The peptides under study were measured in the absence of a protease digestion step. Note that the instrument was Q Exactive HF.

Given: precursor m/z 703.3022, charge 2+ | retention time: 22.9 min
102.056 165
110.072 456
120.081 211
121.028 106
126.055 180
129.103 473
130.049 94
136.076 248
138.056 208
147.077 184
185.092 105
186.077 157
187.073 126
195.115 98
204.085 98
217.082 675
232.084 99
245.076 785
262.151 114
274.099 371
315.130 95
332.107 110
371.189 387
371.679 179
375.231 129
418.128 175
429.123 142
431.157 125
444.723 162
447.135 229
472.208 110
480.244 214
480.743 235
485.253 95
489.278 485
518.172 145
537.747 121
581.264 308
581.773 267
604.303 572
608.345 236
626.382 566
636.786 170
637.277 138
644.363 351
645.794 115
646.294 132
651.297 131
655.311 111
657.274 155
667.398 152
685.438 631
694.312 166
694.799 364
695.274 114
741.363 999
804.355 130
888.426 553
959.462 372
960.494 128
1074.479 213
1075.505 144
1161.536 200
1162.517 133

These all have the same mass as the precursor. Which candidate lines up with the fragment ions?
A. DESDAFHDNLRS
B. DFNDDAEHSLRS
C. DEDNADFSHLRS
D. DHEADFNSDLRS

Which one? A, DESDAFHDNLRS. In terms of matched b and y ions, the counts are 19 for A, 3 for B, 6 for C and 3 for D.

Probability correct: 99%
Explained peaks: 102.056 [immonium E] | 110.072 [immonium H] | 120.081 [immonium F] | 187.073 [int DA] | 217.082 [a2] | 245.076 [b2] | 262.151 [y2] | 332.107 [b3] | 371.189 [y6++] | 375.231 [y3] | 429.123 [b4-H2O] | 444.723 [y7++] | 447.135 [b4] | 480.244 [y8++] | 480.743 [y8++ isotope] | 489.278 [y4] | 518.172 [b5] | 537.747 [y9++] | 581.264 [y10++] | 604.303 [y5] | 636.786 [y11-H2O++] | 637.277 [y11-NH3++] | 645.794 [y11++] | 646.294 [y11++ isotope] | 694.799 [precursor-NH3++] | 741.363 [y6] | 888.426 [y7] | 959.462 [y8] | 1074.479 [y9] | 1161.536 [y10]